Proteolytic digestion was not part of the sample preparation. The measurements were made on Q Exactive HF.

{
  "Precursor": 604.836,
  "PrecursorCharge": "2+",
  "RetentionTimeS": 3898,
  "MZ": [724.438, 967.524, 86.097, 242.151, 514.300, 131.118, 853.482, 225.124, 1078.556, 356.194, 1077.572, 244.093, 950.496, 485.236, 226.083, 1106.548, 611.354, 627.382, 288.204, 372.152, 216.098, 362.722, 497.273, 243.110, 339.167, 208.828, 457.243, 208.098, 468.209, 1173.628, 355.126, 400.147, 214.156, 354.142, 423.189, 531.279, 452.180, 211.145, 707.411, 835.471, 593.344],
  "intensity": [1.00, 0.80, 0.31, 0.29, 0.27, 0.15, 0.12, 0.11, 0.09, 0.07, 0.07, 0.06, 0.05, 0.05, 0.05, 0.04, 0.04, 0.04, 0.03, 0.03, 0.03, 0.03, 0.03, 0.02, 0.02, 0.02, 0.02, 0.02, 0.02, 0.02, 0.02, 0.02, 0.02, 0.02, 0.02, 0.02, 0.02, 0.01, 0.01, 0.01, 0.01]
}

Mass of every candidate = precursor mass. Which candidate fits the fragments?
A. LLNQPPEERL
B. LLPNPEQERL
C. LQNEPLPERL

Choice C (LQNEPLPERL). The counts of b and y ions that match are 2 for A, 2 for B and 11 for C.

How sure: very strong
Interpreted peaks: 724.438 = y6; 967.524 = y8; 86.097 = L/I immonium; 242.151 = b2; 514.300 = y4; 853.482 = y7; 225.124 = b2-17; 1078.556 = y9-17; 356.194 = b3; 1077.572 = b9; 244.093 = internal-NE; 950.496 = y8-17; 485.236 = b4; 226.083 = internal-NE-18; 627.382 = y5; 288.204 = y2; 372.152 = internal-QNE; 216.098 = internal-NE-28; 362.722 = y6(2+); 497.273 = y4-17; 243.110 = internal-QN; 339.167 = b3-17; 457.243 = a4; 468.209 = b4-17; 214.156 = a2; 354.142 = internal-QNE-18; 211.145 = internal-PL; 707.411 = y6-17; 835.471 = y7-18; 593.344 = internal-PLPER